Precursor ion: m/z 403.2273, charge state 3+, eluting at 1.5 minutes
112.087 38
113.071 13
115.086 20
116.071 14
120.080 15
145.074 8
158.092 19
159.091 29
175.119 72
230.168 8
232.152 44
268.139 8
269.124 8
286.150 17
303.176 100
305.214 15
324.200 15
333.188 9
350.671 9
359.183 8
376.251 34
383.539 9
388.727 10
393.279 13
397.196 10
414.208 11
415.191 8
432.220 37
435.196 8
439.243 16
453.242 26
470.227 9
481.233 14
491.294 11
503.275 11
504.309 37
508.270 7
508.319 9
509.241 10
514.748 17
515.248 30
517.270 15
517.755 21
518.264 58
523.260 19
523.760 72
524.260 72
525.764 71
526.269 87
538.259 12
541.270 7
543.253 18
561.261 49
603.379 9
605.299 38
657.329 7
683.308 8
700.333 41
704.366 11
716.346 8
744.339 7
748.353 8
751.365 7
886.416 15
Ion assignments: 175.119 = y1 +R, 333.188 = y3 +SA, 518.264 = y5 +GQ, 605.299 = y6 +S, 704.366 = y7 +V, 376.251 = b1 +(+304.21)-A, 504.309 = b2 +Q, 603.379 = b3 +V, 158.092 = y1-NH3, 112.087 = R-NH3 immonium, 305.214 = whole tag
Candidate sequences: {"(+304.21)-AQVSGQSAR": 0.99}
PTMs: a TMTpro tag on the N-terminus | Calculated mass: 1206.6641 Da | Precursor mass error: -3.4 ppm | Explained intensity: 23% | Cleavages seen: 6 of 8 | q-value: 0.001 | Protein match: Glycine--tRNA ligase (GARS1, P41250) | Protein positions: 380-388 | Order not fixed by the main ion series: G5-Q6, S7-A8

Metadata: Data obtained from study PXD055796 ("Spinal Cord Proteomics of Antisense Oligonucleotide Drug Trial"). Species sampled: Homo sapiens. Recorded for this sample: run type: fraction series; material: spinal cord tissue; extract: high-pH reversed-phase peptide fraction; fraction: 58. The protease used was trypsin. These are HCD spectra acquired on Orbitrap Astral.